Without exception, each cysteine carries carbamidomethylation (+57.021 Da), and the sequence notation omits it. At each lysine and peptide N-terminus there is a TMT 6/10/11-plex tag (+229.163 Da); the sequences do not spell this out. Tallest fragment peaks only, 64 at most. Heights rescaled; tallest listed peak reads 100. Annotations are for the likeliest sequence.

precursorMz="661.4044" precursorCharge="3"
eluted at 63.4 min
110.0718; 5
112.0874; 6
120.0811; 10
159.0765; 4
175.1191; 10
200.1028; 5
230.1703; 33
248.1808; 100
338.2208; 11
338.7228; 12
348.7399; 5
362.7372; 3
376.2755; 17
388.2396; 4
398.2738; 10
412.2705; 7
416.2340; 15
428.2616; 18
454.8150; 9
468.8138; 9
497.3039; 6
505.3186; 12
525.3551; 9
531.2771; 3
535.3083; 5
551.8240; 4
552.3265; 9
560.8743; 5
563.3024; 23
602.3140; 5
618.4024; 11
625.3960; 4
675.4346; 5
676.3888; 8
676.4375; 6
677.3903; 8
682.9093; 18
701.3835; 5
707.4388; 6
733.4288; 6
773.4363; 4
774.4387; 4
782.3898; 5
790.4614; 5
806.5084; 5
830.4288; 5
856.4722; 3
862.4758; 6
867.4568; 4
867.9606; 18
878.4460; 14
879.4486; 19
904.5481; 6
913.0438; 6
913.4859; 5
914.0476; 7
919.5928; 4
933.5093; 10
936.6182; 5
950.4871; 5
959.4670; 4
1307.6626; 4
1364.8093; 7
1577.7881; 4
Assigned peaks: 376.28 (y1+ +K), 505.32 (y2+ +E), 618.40 (y3+ +I), 733.43 (y4+ +D), 862.48 (y5+ +E), 933.51 (y6+ +A), 362.74 (b5++), 412.27 (b6++ +V), 936.62 (b7+ +I), 468.81 (b7++), 525.36 (b8++ +I), 560.87 (b9++ +A), 625.40 (b10++ +E), 1364.81 (b11+ +D), 682.91 (b11++), 497.30 (b3-NH3+), 707.44 (b5-NH3+), 806.51 (b6-NH3+), 919.59 (b7-NH3+), 112.09 (imm. R-NH3), 230.17 (tag ion)
Shortlist:
1. AGRPLVIIAEDIEK (confidence 0.99)
Elemental formula: C84[13C]8H158N20[15N]2O25; Calculated monoisotopic mass: 1981.1978 Da; Precursor error: -3.2 ppm; Intensity explained: 31%; Measured neutral mass: 1981.191 Da; Stretches of unproven order: A1-L5

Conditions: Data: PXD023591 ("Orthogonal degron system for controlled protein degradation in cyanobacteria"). Sample: Synechococcus elongatus PCC 7942 = FACHB-805. Recorded for this sample: strain: PCC 7942; method: TMT labelling, nanoLC-MS/MS Q Exactive HF-X, HCD DDA; mixed conditions: uninduced, 2 h induced, 4 h induced degron system (3 replicates each). The digestion used trypsin.